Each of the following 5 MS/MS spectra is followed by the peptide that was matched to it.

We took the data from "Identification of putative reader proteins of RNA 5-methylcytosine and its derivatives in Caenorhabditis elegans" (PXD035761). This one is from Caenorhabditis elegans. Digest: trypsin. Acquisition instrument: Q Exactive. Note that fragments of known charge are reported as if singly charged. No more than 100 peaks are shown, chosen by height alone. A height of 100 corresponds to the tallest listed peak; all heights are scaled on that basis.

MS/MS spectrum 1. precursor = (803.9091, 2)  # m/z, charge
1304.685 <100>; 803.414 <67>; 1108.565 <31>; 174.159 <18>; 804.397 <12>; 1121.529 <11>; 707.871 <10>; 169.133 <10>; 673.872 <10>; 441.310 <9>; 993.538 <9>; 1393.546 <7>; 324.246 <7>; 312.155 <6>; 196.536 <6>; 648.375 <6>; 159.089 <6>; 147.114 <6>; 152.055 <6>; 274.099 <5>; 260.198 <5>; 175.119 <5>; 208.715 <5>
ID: SSQPVDSTVTMISVR - highly likely
Theoretical neutral mass: 1605.8032 Da; Error: +0.3 ppm; Explained intensity: 45%; Cleavages seen: 4 of 14; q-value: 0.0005; Protein's organism: Caenorhabditis elegans
Peak assignments: 175.12 = y1 | 993.54 = y9 | 1108.57 = y10 | 1304.69 = y12 | 707.87 = y13-H2O²⁺ | 312.16 = int PVD

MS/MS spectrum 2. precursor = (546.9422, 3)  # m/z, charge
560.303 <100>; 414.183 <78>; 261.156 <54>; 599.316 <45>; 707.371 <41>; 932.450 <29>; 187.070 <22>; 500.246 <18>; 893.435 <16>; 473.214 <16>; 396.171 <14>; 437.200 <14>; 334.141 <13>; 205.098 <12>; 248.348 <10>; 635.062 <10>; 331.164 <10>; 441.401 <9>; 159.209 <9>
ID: DLRDVFGEFGEINK - highly likely
Theoretical neutral mass: 1637.8049 Da; Error: -0.1 ppm; Explained intensity: 67%; Cleavages seen: 6 of 13; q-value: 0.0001; Protein's organism: Caenorhabditis elegans
Peak assignments: 261.16 = y2 | 560.30 = y5 | 707.37 = y6 | 893.44 = y8 | 500.25 = b4 | 599.32 = b5 | 932.45 = b8 | 187.07 = int GE | 205.10 = int FG | 334.14 = int FGE

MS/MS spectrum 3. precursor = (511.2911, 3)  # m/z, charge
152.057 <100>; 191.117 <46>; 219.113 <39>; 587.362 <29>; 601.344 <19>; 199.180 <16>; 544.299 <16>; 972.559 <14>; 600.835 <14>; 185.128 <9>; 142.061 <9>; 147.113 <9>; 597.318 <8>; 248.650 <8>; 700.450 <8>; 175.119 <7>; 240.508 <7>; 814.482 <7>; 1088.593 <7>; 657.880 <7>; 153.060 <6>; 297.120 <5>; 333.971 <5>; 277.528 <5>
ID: FAIIDSANIANRVK - almost certain
Theoretical neutral mass: 1530.8518 Da; Error: -0.2 ppm; Explained intensity: 48%; Cleavages seen: 8 of 13; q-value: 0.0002; Protein's organism: Caenorhabditis elegans
Peak assignments: 147.11 = y1 | 587.36 = y5 | 700.45 = y6 | 814.48 = y7 | 972.56 = y9 | 544.30 = y10²⁺ | 600.84 = y11²⁺ | 219.11 = b2 | 191.12 = a2 | 185.13 = int AI

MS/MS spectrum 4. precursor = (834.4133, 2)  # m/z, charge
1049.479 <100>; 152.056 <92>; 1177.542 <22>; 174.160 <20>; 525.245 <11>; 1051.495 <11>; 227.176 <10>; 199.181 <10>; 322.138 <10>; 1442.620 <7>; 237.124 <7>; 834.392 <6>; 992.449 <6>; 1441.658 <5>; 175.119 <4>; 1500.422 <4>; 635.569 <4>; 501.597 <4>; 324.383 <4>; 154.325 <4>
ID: LLTYGAPQFENC[Carbamidomethyl]VR - highly likely
Theoretical neutral mass: 1666.8137 Da; Error: -1.0 ppm; Explained intensity: 50%; Cleavages seen: 4 of 13; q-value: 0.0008; Protein's organism: Caenorhabditis elegans
Peak assignments: 175.12 = y1 | 1049.48 = y8 | 525.25 = y8²⁺ | 1177.54 = y10 | 1441.66 = y12 | 227.18 = b2 | 199.18 = a2 | 322.14 = int TYG

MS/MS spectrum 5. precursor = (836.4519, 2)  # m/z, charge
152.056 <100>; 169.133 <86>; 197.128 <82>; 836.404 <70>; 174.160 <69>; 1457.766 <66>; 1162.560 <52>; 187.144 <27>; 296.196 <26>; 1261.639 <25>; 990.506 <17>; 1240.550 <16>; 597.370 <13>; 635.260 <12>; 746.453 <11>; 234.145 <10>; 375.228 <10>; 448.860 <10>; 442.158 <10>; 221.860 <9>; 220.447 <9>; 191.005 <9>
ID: TIPVVTADYDHIISK - highly likely
Theoretical neutral mass: 1670.8879 Da; Error: +0.8 ppm; Explained intensity: 41%; Cleavages seen: 5 of 14; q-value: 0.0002; Protein's organism: Caenorhabditis elegans
Peak assignments: 234.15 = y2 | 597.37 = y5 | 1162.56 = y10 | 1261.64 = y11 | 1457.77 = y13 | 197.13 = b2-H2O | 187.14 = a2 | 296.20 = int PVV